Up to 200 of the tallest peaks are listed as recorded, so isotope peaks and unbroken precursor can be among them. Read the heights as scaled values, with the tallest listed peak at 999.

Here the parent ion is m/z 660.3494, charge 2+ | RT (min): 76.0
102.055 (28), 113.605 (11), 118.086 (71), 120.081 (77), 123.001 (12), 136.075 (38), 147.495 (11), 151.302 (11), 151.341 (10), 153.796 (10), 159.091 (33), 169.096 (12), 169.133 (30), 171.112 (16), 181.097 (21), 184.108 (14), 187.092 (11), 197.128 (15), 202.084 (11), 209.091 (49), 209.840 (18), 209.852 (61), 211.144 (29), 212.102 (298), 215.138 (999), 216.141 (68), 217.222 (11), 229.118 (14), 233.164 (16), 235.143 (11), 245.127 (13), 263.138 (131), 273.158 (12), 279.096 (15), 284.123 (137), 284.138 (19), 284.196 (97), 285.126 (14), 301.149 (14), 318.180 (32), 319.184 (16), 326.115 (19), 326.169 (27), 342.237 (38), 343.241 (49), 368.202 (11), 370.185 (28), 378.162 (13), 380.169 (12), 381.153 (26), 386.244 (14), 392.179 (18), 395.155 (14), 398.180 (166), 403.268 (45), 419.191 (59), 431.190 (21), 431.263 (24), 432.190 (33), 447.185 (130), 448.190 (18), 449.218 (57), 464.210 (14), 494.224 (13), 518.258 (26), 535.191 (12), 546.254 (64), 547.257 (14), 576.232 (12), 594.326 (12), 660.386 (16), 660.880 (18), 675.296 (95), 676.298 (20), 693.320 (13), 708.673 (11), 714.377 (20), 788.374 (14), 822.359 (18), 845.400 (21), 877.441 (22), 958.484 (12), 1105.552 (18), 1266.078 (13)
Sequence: LGLFPADYVEPV
Est. probability: 0.99
Theoretical neutral mass: 1318.6809 Da
Error: +2.5 ppm
Bond coverage: 7 of 11
Observed mass: 1318.684 Da
Stretches of unproven order: L1-G2, P5-D7, V9-E10
What each peak is:
* 102.055 = Imm-E
* 118.086 = y1
* 120.081 = Imm-F
* 136.075 = Imm-Y
* 171.112 = b2
* 197.128 = y2-H2O
* 215.138 = y2
* 216.141 = y2 M+1
* 284.123 = int PAD
* 284.196 = b3
* 285.126 = int PAD M+1
* 318.180 = int GLF
* 319.184 = int GLF M+1
* 326.169 = y3-H2O
* 378.162 = int DYV
* 392.179 = int YVE
* 403.268 = a4
* 431.190 = int FPAD
* 431.263 = b4
* 447.185 = int PADY
* 448.190 = int PADY M+1
* 546.254 = int PADYV
* 547.257 = int PADYV M+1
* 675.296 = int PADYVE
* 676.298 = int PADYVE M+1
* 714.377 = b7
* 877.441 = b8
* 1105.552 = b10

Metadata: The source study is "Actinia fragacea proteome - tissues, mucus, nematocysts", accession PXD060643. The sample derives from Actinia fragacea. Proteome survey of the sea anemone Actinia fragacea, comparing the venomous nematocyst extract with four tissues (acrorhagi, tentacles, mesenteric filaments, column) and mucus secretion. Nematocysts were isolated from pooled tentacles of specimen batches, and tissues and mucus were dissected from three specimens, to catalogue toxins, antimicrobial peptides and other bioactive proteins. Recorded for this sample: extract: SDT buffer protein extract, trypsin digest. Digestion protease: trypsin. Mass spectrometer used: Q Exactive HF.